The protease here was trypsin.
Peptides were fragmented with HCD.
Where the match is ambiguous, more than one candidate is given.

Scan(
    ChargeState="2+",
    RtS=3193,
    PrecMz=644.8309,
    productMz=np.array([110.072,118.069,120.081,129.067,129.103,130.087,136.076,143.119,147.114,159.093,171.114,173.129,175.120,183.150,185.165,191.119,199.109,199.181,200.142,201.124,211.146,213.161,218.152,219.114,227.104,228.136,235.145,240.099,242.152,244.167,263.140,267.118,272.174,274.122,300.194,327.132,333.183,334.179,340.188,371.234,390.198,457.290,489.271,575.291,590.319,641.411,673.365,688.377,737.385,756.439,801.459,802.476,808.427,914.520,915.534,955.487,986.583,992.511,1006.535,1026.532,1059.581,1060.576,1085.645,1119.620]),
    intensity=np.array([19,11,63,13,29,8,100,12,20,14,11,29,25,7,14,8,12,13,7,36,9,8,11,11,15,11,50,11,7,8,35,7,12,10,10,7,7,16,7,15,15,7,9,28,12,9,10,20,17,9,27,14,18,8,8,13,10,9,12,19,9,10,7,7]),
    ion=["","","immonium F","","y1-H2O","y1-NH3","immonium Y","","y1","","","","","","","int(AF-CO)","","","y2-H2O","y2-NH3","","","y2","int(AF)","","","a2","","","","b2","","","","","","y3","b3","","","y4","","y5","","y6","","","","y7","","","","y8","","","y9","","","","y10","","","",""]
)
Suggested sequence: VYAFAFTVGDAK
Confidence: high, 99%
Also possible: none
PTMs: none
Chemical formula: C62H89N13O17
Error: -2.1 ppm
Backbone bonds with an ion: 10 of 11
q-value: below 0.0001
Observed mass: 1287.647 Da